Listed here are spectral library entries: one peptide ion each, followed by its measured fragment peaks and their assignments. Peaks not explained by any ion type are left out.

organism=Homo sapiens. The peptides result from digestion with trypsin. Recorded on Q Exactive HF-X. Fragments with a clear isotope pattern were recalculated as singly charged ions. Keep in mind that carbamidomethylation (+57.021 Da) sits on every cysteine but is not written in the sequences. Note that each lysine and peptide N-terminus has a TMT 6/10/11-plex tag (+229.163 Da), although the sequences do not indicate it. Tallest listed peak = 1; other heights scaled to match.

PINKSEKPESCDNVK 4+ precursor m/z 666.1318
230.171|0.266 = cleaved tag, 376.277|0.091 = y1, 475.345|0.026 = y2, 589.389|0.082 = y3, 704.416|0.021 = y4,
951.479|0.037 = y6, 1127.686|0.040 = b6, 1177.565|0.035 = y8, 1456.950|0.024 = a7, 1484.944|0.039 = b7,
1534.834|0.024 = y9, 1683.047|0.017 = a9, 1711.039|0.059 = b9, 2073.131|0.135 = b12, 2159.179|0.018 = a13,
2187.174|0.083 = b13, 2222.207|0.030 = y13, 2286.240|0.024 = b14, 2661.512|1.000 = prec
Estimated confidence: 0.99

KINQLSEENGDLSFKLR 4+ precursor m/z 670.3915
102.055|0.087 = E immonium, 120.081|0.061 = F immonium, 175.119|0.246 = y1, 230.171|0.454 = cleaved tag, 559.435|0.204 = a1,
587.430|0.232 = b1, 672.519|0.162 = a2, 700.514|0.092 = b2, 786.562|0.066 = a3, 814.558|0.277 = b3,
862.538|0.069 = y5-NH3, 879.565|0.098 = y5, 914.621|0.387 = a4, 942.616|0.444 = b4, 992.648|0.896 = y6,
1027.706|0.151 = a5, 1055.701|0.284 = b5, 1124.717|0.059 = b6-H2O, 1142.733|0.193 = b6, 1243.782|0.067 = a7,
1253.759|0.062 = b7-H2O, 1271.776|0.214 = b7, 1278.741|0.101 = y9, 1400.819|0.166 = b8, 1407.785|0.086 = y10,
1514.864|0.065 = b9, 1536.827|0.153 = y11, 1623.859|0.244 = y12, 1668.911|0.061 = b11-H2O, 1686.912|0.266 = b11,
1736.945|0.063 = y13, 2678.553|1.000 = prec
Estimated confidence: 0.99

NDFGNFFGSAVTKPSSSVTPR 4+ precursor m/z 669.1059
120.081|1.000 = F immonium, 175.119|0.095 = y1, 230.171|0.604 = cleaved tag, 255.146|0.061 = y2-NH3, 459.241|0.159 = b2,
606.311|0.069 = b3, 663.332|0.099 = b4, 749.380|0.052 = a5, 777.375|0.393 = b5, 830.439|0.215 = y8,
896.448|0.075 = a6, 924.444|0.172 = b6, 1288.746|0.131 = y10, 1387.814|0.102 = y11, 1458.852|0.063 = y12,
1602.906|0.201 = y14, 1749.984|0.076 = y15
Estimated confidence: 0.99